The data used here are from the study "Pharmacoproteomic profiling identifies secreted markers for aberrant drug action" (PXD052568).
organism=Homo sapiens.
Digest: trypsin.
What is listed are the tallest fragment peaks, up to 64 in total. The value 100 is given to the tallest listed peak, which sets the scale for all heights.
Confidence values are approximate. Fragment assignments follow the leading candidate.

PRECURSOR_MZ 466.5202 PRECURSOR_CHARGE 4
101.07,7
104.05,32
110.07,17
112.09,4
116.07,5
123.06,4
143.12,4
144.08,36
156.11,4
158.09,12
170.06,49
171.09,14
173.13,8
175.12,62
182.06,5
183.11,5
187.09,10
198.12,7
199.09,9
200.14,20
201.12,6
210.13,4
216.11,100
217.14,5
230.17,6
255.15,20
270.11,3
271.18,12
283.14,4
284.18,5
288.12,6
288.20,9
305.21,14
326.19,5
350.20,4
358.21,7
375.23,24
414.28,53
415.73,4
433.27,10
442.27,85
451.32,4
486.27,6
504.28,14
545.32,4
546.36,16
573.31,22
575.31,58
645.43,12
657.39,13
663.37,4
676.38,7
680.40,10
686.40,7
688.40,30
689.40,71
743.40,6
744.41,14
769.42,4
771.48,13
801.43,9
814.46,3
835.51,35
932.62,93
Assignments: imm Q (101.07), imm M (104.05), imm H (110.07), imm R-NH3 (112.09), y1-NH3 (158.09), y1 (175.12), tag ion (305.21), a1 (414.28), b1 (442.27), a2 (545.32), b2 (573.31), b3 (686.40), b4 (814.46), y4 (835.51)
Candidate: (+304.21)-HMLQVDPMK(+304.21)R
Estimated probability: 98%
Modifications: a TMTpro tag on the N-terminus and a TMTpro tag on K9 | Elemental formula: C69[13C]14H141N19[15N]4O20S2 | Calculated mass: 1862.0516 Da | Mass error: +0.1 ppm | Explained intensity: 31% | Cleavages seen: 6 of 9 | Species: Homo sapiens | Measured neutral mass: 1862.052 Da